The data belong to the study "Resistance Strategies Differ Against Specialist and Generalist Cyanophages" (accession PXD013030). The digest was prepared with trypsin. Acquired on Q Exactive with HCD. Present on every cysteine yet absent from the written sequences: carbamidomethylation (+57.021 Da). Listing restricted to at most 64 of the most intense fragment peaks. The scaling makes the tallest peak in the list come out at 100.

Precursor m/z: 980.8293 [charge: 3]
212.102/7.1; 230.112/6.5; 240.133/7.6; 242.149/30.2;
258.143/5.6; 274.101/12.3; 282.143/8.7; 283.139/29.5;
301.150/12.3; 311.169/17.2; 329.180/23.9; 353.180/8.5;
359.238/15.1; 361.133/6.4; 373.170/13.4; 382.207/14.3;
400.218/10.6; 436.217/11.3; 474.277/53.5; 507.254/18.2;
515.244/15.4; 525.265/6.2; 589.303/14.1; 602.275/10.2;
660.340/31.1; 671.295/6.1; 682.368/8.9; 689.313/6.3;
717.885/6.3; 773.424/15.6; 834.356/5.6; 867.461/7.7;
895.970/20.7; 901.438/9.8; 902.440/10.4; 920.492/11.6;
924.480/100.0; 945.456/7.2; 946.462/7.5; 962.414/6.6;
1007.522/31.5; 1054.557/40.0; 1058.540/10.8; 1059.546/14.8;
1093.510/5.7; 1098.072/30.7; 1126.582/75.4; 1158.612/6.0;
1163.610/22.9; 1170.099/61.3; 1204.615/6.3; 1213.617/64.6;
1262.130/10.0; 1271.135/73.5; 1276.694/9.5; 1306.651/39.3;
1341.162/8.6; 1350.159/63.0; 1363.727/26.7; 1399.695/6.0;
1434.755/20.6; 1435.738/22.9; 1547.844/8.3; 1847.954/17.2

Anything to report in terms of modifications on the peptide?
Yes. Reportable: formylation on K21.

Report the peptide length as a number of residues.
30 residues.

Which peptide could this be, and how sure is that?
AAVSADSSGSFIGGGELASLK[+27.9949]SFIADGNKR - 85%

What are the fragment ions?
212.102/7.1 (none); 230.112/6.5 (none); 240.133/7.6 (AVS-H2O internal); 242.149/30.2 (b3+);
258.143/5.6 (AVS internal); 274.101/12.3 (SAD internal); 282.143/8.7 (none); 283.139/29.5 (none);
301.150/12.3 (none); 311.169/17.2 (b4-H2O+); 329.180/23.9 (b4+); 353.180/8.5 (none);
359.238/15.1 (none); 361.133/6.4 (SADS internal); 373.170/13.4 (VSAD internal); 382.207/14.3 (b5-H2O+);
400.218/10.6 (b5+); 436.217/11.3 (none); 474.277/53.5 (y4+); 507.254/18.2 (none);
515.244/15.4 (b6+); 525.265/6.2 (none); 589.303/14.1 (y5+); 602.275/10.2 (b7+);
660.340/31.1 (y6+); 671.295/6.1 (b8-H2O+); 682.368/8.9 (y12++); 689.313/6.3 (b8+);
717.885/6.3 (y13++); 773.424/15.6 (y7+); 834.356/5.6 (none); 867.461/7.7 (y16++);
895.970/20.7 (y17++); 901.438/9.8 (none); 902.440/10.4 (none); 920.492/11.6 (y8+);
924.480/100.0 (y18++); 945.456/7.2 (none); 946.462/7.5 (none); 962.414/6.6 (b11-H2O+);
1007.522/31.5 (y9+); 1054.557/40.0 (y20++); 1058.540/10.8 (none); 1059.546/14.8 (none);
1093.510/5.7 (b12+); 1098.072/30.7 (y21++); 1126.582/75.4 (y22++); 1158.612/6.0 (none);
1163.610/22.9 (y10+); 1170.099/61.3 (y23++); 1204.615/6.3 (y24-H2O++); 1213.617/64.6 (y24++);
1262.130/10.0 (y25-H2O++); 1271.135/73.5 (y25++); 1276.694/9.5 (y11+); 1306.651/39.3 (y26++);
1341.162/8.6 (y27-H2O++); 1350.159/63.0 (y27++); 1363.727/26.7 (y12+); 1399.695/6.0 (y28++);
1434.755/20.6 (y13+); 1435.738/22.9 (none); 1547.844/8.3 (y14+); 1847.954/17.2 (y18+)

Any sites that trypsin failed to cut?
Cleavage did not occur after K29; the total is 1.

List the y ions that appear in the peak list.
y4, y5, y6, y7, y8, y9, y10, y11, y12, y13, y14, y16, y17, y18, y20, y21, y22, y23, y24, y25, y26, y27 and y28.

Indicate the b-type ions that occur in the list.
b3, b4, b5, b6, b7, b8 and b12.

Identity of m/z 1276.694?
m/z 1276.694 is labelled y11+, which refers to the last 11 residues (LKSFIADGNKR), charge 1+.